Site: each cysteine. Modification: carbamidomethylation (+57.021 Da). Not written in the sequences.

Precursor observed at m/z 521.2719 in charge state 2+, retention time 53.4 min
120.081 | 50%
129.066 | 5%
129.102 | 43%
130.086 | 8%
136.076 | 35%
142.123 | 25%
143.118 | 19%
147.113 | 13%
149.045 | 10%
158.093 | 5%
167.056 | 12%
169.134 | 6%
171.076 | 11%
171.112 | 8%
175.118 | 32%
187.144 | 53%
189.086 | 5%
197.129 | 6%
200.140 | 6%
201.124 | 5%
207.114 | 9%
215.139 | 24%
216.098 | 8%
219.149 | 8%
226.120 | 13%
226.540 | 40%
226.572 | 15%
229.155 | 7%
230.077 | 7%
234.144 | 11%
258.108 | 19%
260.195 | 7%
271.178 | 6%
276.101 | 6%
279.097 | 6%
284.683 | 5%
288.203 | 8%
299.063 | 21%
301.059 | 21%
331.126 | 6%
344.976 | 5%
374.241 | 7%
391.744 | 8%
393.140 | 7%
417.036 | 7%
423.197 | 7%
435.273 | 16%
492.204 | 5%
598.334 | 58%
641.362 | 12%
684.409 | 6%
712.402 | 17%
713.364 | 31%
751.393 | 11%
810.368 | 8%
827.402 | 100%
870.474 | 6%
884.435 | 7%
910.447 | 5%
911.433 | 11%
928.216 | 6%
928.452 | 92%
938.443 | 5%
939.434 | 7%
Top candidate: ITNDYFIR (prob. 99%)
PTMs: none | Calculated monoisotopic mass: 1040.5291 Da | Matched intensity: 55% | Cleavages seen: 7 of 7 | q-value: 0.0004 | Protein match: Methionine--tRNA ligase (metG, A0ABX5QQR1) | Location: 86-93 | Measured neutral mass: 1040.529 Da | Termini: one end was not made by the enzyme
Assignments: y6 = 827.402, y7 = 928.452, y4 = 598.334, a2 = 187.144, immonium F = 120.081, immonium Y = 136.076, y1 = 175.118, y5 = 713.364, b2 = 215.139, y3 = 435.273, y7-NH3 = 911.433, y2 = 288.203, int TN = 216.098, y6-NH3 = 810.368, int NDY = 393.140, int ND = 230.077, int TND = 331.126, y2-NH3 = 271.178, b2-H2O = 197.129, int DY = 279.097, y7-H2O = 910.447, y1-NH3 = 158.093

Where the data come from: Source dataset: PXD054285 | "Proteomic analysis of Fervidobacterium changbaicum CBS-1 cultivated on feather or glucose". Organism: Fervidobacterium changbaicum. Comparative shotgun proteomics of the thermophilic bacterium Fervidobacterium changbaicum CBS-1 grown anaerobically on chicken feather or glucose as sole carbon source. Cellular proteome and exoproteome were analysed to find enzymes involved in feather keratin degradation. Sample conditions: strain: CBS-1; genome: CP026721. For digestion, trypsin was used. Source instrument: Orbitrap Exploris 480.